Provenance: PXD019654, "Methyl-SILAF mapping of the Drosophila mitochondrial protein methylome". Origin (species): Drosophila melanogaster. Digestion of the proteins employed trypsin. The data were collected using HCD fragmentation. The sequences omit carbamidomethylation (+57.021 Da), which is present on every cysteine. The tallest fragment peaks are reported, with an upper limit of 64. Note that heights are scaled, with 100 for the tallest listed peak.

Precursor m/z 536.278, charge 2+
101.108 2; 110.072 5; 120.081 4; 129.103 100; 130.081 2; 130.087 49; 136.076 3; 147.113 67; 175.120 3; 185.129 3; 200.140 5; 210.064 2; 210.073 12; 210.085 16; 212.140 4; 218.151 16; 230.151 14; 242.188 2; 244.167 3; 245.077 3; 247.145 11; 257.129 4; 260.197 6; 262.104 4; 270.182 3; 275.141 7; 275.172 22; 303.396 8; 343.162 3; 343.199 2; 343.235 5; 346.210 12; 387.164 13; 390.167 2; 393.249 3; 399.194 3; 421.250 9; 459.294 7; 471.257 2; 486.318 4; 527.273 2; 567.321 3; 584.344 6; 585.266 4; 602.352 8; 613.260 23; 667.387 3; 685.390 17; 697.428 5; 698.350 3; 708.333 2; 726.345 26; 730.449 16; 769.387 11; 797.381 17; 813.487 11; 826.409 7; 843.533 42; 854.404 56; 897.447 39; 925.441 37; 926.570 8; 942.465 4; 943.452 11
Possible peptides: {"[Formyl]-SDRPELAGAK": "80%", "S[Formyl]DRPELAGAK": "10%"}
The site of the modification is ambiguous.
Protein match: LD07532p (wal, Q7KLW5) | Species: Drosophila melanogaster
Interpreted peaks for the leading candidate: Imm-K = 101.11 | y1-H2O = 129.10 | y1-NH3 = 130.09 | y1 = 147.11 | int LA = 185.13 | y2-H2O = 200.14 | y2 = 218.15 | y5++ = 230.15 | y3 = 275.17 | y7++ = 343.20 | y4 = 346.21 | b3 = 387.16 | b7++ = 399.19 | y8++ = 421.25 | y5 = 459.29 | p-H2O++ = 527.27 | a5 = 585.27 | b5 = 613.26 | y7 = 685.39 | a6 = 698.35 | b6-H2O = 708.33 | b6 = 726.35 | a7 = 769.39 | b7 = 797.38 | a8 = 826.41 | b8 = 854.40 | a9 = 897.45 | b9 = 925.44